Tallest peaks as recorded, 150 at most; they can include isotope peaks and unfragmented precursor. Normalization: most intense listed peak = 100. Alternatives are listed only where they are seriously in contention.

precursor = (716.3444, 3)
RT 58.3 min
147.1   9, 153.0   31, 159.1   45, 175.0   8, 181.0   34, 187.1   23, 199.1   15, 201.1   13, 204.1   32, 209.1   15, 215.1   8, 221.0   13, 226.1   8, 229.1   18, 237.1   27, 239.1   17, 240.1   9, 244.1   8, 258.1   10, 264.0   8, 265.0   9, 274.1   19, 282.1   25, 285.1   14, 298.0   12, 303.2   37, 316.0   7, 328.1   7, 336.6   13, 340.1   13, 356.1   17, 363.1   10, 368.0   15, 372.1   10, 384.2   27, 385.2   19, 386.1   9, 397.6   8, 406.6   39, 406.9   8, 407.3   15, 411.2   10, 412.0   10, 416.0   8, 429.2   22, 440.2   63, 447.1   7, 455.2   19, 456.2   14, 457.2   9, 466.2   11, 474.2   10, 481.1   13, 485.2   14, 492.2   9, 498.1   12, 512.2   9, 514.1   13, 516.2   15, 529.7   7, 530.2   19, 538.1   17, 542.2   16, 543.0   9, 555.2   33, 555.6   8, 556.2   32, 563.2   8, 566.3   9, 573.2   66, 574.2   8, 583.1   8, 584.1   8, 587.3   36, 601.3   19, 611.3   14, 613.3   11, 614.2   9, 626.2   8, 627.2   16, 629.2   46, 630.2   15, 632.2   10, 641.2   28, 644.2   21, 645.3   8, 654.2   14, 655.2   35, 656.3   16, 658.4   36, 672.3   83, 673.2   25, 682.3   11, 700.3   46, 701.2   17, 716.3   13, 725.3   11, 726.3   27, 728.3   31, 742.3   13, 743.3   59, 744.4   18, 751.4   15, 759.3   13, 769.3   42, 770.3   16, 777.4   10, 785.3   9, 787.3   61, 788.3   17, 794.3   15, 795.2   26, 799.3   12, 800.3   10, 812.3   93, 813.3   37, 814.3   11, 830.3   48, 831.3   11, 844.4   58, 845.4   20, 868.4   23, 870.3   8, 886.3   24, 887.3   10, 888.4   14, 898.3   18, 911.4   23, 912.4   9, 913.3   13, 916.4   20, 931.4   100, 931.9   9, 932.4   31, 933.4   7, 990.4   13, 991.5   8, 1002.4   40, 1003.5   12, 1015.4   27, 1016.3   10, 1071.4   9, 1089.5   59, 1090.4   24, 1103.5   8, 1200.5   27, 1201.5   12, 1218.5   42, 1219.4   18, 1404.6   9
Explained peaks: 147.1 -> y1, 204.1 -> y2, 303.2 -> y3, 440.2 -> y4, 587.3 -> y5, 658.4 -> y6, 787.3 -> y7, 844.4 -> y8, 931.4 -> y9, 1002.4 -> y10, 1089.5 -> y11, 1218.5 -> y12, 1404.6 -> y14, 181.0 -> b1, 282.1 -> b2, 429.2 -> b3, 215.1 -> b3(2+), 516.2 -> b4, 672.3 -> b6, 336.6 -> b6(2+), 743.3 -> b7, 830.3 -> b8, 529.7 -> b10(2+), 641.2 -> y6-NH3, 264.0 -> b2-H2O, 411.2 -> b3-H2O, 555.2 -> b5-H2O, 654.2 -> b6-H2O, 725.3 -> b7-H2O, 812.3 -> b8-H2O, 911.4 -> b9-H2O, 153.0 -> a1, 573.2 -> b5 or b11(2+), 673.2 -> b6 iso1, 744.4 -> b7 iso1, 788.3 -> y7 iso1, 813.3 -> b8-H2O iso1, 831.3 -> b8 iso1, 845.4 -> y8 iso1, 912.4 -> b9-H2O iso1, 1003.5 -> y10 iso1, 1090.4 -> y11 iso1, 1219.4 -> y12 iso1
Rank 1: [Carbamyl]-HTFSGVASVESASGEAFHVGK, probability 0.75
Observed mass: 2146.011 Da

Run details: Protease used: trypsin. How were the ions fragmented? By HCD. MS2 resolution: low (0.5 m/z tolerance).